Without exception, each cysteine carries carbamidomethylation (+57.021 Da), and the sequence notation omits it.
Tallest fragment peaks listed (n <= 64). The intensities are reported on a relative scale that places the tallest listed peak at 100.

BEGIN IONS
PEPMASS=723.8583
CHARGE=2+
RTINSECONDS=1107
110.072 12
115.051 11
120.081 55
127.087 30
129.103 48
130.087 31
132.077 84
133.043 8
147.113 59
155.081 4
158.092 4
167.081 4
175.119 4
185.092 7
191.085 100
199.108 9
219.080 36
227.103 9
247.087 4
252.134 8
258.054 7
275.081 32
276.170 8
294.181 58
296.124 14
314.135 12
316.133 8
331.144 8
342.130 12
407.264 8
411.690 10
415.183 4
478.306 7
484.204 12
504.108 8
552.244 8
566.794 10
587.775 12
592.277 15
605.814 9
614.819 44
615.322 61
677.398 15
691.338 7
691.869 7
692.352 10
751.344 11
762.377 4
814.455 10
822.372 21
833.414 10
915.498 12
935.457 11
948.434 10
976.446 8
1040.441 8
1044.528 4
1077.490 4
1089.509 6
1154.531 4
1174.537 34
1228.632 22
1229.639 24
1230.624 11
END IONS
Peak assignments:
147.113: y1 +K
294.181: y2 +F
407.264: y3 +I
478.306: y4 +A
677.398: y7 +GAA
814.455: y8 +H
915.498: y9 +T
1228.632: y12 +PSE
614.819: y12^2
219.080: b2 +M[Oxidation]A
316.133: b3 +P
1040.441: b11
129.103: y1-H2O
130.087: y1-NH3
276.170: y2-H2O
605.814: y12-H2O^2
155.081: b2-CH4SO
252.134: b3-CH4SO
976.446: b11-CH4SO
191.085: a2
167.081: PS-H2O internal
185.092: PS internal
296.124: PSE-H2O internal
314.135: PSE internal
415.183: PSET internal
552.244: PSETH internal
110.072: Imm-H
120.081: Imm-F
615.322: y12^2 13C
1229.639: y12 13C
Match: M[Oxidation]APSETHGAAAIFK - high, 99%
Elemental formula: C63H99N17O20S
Intensity explained: 61%
Protein: Myoferlin (Myof, Q69ZN7)
Order not fixed by the main ion series: M1-A2, S4-E5, G8-A10

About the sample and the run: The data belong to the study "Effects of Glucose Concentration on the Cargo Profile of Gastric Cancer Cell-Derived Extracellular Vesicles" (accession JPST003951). Taxonomy: Mus musculus. The study asks how glucose availability shapes the cargo of extracellular vesicles released by gastric cancer cells. GAN-KP mouse gastric cancer cells were cultured in normal glucose, high glucose or long-term high glucose (a model of chronic diabetes), and EVs from the conditioned media were profiled by proteomics and transcriptomics. Sample details: strain: GAN-KP gastric cancer cells; material: extracellular vesicles from conditioned medium. The protease here was trypsin. Mass spectrometer: Q Exactive.